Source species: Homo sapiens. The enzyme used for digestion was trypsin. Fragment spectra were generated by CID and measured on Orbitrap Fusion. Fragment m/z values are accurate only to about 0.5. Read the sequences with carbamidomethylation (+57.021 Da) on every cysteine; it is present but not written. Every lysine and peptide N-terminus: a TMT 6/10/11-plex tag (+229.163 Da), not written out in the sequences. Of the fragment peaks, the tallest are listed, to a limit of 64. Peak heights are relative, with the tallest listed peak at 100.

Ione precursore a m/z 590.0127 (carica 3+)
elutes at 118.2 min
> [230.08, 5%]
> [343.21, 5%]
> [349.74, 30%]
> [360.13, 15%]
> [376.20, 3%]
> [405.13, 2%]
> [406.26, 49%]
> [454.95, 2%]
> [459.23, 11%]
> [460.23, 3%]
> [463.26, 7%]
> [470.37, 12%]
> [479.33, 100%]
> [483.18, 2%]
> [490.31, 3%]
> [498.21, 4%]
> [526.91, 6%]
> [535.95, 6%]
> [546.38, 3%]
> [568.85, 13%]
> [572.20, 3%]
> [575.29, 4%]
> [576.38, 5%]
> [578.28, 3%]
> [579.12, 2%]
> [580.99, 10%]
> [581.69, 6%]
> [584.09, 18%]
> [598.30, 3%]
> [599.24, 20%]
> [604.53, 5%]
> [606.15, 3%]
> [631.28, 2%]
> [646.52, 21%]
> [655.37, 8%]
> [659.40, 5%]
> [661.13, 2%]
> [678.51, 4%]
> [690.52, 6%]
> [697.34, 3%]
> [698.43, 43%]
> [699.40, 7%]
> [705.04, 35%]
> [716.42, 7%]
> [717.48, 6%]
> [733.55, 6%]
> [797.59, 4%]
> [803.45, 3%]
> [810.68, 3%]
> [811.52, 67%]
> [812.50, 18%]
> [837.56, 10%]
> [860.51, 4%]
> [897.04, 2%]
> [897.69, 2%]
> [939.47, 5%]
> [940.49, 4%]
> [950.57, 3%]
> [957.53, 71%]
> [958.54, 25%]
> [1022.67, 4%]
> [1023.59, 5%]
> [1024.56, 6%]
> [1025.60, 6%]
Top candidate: GVVNVLPGSGSLVGQR (prob. 99%)
Modified residues: only the fixed ones
Chemical formula: C74[13C]4H135N22[15N]O23
Theoretical neutral mass: 1767.0206 Da
Error: -2.4 ppm
Share of listed intensity explained: 77%
Backbone bonds with an ion: 9 of 15
Assigned peaks: {"343.21": "y3-NH3", "349.74": "b5 2+", "360.13": "y3", "406.26": "b6 2+", "459.23": "y4", "460.23": "y4 13C", "470.37": "y10-H2O 2+", "479.33": "y10 2+", "535.95": "y11 2+", "584.09": "parent-H2O 3+", "599.24": "b4 or b11 2+", "646.52": "b12-H2O 2+", "655.37": "b12 2+", "659.40": "y6", "698.43": "b5", "705.04": "b13 2+", "716.42": "y7", "797.59": "b15 2+", "803.45": "y8", "811.52": "b6", "812.50": "b6 13C", "860.51": "y9", "939.47": "y10-H2O", "957.53": "y10", "958.54": "y10 13C"}